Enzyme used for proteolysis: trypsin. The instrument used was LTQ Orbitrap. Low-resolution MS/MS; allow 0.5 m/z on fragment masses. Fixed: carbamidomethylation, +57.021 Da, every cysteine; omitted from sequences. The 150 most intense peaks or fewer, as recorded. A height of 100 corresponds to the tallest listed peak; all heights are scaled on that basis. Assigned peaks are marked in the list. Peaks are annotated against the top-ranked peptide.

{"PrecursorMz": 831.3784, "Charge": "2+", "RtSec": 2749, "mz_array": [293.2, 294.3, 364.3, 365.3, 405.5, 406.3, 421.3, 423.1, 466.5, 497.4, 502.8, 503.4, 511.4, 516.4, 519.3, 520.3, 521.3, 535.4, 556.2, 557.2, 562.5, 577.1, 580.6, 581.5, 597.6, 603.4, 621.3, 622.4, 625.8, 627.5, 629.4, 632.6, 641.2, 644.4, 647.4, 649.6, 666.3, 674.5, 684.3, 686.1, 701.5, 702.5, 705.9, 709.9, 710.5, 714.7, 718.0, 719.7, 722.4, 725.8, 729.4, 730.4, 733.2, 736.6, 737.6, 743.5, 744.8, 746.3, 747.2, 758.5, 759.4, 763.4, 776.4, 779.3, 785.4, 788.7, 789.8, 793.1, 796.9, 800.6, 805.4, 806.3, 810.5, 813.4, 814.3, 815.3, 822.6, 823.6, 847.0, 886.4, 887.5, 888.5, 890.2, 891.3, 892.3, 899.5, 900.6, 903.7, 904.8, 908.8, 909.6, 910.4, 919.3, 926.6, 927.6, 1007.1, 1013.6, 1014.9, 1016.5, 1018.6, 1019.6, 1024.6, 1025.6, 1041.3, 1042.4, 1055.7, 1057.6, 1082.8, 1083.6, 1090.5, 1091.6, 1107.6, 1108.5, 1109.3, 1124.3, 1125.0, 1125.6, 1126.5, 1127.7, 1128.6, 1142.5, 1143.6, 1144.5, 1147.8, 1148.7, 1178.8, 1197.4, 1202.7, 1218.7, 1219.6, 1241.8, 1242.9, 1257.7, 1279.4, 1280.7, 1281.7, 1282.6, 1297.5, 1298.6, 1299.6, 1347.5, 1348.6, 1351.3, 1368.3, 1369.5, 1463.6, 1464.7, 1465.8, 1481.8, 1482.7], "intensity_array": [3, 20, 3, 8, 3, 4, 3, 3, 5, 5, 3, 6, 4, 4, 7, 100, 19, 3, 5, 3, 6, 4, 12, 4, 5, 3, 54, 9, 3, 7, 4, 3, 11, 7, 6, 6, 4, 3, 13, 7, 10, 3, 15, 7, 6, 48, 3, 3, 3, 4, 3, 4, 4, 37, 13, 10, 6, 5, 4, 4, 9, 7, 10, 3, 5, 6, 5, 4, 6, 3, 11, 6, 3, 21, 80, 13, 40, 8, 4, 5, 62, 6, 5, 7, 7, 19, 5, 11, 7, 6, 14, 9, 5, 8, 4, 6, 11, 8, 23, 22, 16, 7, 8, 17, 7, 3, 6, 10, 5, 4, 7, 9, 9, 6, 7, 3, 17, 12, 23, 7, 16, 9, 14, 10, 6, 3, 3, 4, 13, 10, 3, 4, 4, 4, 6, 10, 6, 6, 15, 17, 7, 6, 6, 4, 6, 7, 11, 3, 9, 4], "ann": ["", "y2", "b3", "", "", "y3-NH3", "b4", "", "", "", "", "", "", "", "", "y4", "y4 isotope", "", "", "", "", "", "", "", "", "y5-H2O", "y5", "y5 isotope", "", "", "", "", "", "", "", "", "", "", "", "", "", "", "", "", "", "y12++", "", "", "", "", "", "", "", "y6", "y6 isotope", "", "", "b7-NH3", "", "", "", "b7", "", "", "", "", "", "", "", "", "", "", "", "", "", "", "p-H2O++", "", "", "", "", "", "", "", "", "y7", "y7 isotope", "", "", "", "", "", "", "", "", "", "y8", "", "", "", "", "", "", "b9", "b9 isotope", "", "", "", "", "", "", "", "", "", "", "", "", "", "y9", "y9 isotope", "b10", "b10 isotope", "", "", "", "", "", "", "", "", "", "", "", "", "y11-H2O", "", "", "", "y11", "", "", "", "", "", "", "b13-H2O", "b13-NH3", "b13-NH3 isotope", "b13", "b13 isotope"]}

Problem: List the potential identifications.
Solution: SFEGNNNYDTPELR[Label:13C(6)] (99%)

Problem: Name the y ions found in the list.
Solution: y2, y4, y5, y6, y7, y8, y9, y11 and y12.